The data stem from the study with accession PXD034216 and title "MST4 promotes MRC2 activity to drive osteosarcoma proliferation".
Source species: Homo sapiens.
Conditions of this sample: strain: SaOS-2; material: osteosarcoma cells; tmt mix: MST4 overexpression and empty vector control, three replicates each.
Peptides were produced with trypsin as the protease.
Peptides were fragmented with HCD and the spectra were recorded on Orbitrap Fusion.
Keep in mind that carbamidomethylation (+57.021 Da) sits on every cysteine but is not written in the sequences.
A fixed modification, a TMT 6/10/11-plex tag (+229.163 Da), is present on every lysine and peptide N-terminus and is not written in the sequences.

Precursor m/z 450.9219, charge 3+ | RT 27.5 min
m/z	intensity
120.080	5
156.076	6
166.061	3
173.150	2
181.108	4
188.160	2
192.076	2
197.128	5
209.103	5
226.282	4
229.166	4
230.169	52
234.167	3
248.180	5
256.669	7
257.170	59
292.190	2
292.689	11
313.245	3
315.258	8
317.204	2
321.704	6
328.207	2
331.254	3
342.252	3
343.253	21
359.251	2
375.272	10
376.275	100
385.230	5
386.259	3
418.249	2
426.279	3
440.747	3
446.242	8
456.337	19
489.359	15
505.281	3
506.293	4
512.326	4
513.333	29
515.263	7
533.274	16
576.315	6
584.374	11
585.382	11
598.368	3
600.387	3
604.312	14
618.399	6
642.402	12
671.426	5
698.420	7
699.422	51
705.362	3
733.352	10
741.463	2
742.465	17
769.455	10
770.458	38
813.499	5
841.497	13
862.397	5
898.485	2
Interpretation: SESAEELK, probability 0.99
Calculated monoisotopic mass: 1349.7444 Da; Precursor mass error: -0.4 ppm; From protein: Apolipoprotein L2 (APOL2, Q9BQE5); Species: Homo sapiens
Fragment annotation: 230.17: whole tag | 317.20: b1+ | 359.25: y1-NH3+ | 376.28: y1+ | 418.25: a2+ | 446.24: b2+ | 489.36: y2+ | 505.28: a3+ | 515.26: b3-H2O+ | 533.27: b3+ | 576.32: a4+ | 600.39: y3-H2O+ | 604.31: b4+ | 618.40: y3+ | 705.36: a5+ | 733.35: b5+ | 862.40: b6+